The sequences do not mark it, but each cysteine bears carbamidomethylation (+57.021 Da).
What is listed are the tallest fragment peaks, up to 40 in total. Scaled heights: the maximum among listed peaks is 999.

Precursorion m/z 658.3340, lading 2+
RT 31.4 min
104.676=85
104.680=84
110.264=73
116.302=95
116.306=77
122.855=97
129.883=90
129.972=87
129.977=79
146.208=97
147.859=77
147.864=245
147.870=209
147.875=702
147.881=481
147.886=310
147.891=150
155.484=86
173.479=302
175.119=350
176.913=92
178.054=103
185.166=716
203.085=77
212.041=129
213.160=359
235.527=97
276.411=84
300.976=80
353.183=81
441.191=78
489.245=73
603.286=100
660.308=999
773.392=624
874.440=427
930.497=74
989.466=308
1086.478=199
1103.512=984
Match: LVNDTLGNAAGDR 99%
Modified residues: none | Molecular formula: C53H90N18O21 | Calculated mass: 1314.6528 Da | Bond coverage: 8 of 12 | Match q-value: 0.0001 | Species: Nitratidesulfovibrio vulgaris
Interpreted peaks:
y1	175.119
y5	489.245
y6	603.286
y7	660.308
y8	773.392
y9	874.440
y10	989.466
y11	1103.512
b2	213.160
y11-NH3	1086.478
a2	185.166

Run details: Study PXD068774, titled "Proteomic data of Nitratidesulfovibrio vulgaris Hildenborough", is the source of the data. The sample was taken from Nitratidesulfovibrio vulgaris str. Hildenborough. Sample details: strain: Hildenborough DSM 644; material: whole cell pellet; treatment: no sulfamethoxazole; dose: 0 µM; medium: hydrogen, acetate, sulfate; time: day 31, late stationary phase; extract: tryptic digest of crude extract. Enzymatic digestion was performed using trypsin. For these measurements the instrument was Orbitrap Fusion and fragmentation was done by HCD.